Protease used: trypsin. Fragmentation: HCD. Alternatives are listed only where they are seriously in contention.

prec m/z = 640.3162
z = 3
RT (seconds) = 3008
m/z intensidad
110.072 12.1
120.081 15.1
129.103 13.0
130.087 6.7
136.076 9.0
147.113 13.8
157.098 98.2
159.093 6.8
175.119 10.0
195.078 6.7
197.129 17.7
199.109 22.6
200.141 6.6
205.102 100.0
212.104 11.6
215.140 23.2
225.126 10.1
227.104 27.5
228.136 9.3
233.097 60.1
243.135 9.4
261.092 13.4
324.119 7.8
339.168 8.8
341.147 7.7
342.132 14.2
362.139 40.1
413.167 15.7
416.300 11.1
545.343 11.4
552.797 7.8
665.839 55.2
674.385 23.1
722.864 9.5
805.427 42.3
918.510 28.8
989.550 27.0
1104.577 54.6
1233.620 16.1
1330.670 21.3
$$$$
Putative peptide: TMEINPEN[Deamidated]AIMEELRK 99%
Modified residues: deamidation on N8; Calculated monoisotopic mass: 1917.9176 Da; Share of listed intensity explained: 80%; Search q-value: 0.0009; Residues the ladder does not order: T1-M2, L14-R15
Identified fragments:
205.102	a2
233.097	b2
665.839	y11++
1104.577	y9
805.427	y6
362.139	b3
918.510	y7
227.104	int PE
989.550	y8
215.140	int EI-CO
674.385	y5
199.109	int PE-CO
1330.670	y11
1233.620	y10
413.167	int PEN[Deamidated]A
342.132	int PEN[Deamidated]
147.113	y1
261.092	int ME
129.103	y1-H2O
212.104	int NP
545.343	y4
416.300	y3
225.126	int EI-H2O
722.864	y12++
243.135	int EI
228.136	int IN
552.797	y9++
324.119	int PEN[Deamidated]-H2O
341.147	int NPE
130.087	y1-NH3
200.141	y3-NH3++